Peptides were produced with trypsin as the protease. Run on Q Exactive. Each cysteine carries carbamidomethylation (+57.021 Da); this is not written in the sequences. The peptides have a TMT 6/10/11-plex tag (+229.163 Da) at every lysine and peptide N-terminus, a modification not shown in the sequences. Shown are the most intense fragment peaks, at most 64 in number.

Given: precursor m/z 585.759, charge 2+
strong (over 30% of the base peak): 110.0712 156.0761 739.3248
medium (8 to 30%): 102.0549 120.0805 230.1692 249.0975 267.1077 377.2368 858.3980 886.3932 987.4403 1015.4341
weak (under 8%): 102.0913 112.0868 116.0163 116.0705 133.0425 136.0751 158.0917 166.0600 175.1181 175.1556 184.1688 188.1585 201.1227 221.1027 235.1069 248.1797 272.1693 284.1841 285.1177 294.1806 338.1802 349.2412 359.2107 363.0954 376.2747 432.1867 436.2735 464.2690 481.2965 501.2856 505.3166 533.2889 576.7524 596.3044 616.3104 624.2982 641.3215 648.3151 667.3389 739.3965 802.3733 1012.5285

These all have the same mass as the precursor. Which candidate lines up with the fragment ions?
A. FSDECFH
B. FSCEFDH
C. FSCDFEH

C
Matched b and y ions by option: 4 for A, 5 for B and 9 for C.

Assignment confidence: 0.98
Interpreted peaks:
102.0549,E immonium
110.0712,H immonium
120.0805,F immonium
133.0425,C(cam) immonium
156.0761,y(1)
230.1692,cleaved tag
267.1077,y(2)-H2O
285.1177,y(2)
349.2412,a(1)
363.0954,SCD internal
377.2368,b(1)
432.1867,y(3)
436.2735,a(2)
464.2690,b(2)
576.7524,p-H2O(2+)
596.3044,a(3)
624.2982,b(3)
739.3248,b(4)
858.3980,a(5)
886.3932,b(5)
987.4403,a(6)
1015.4341,b(6)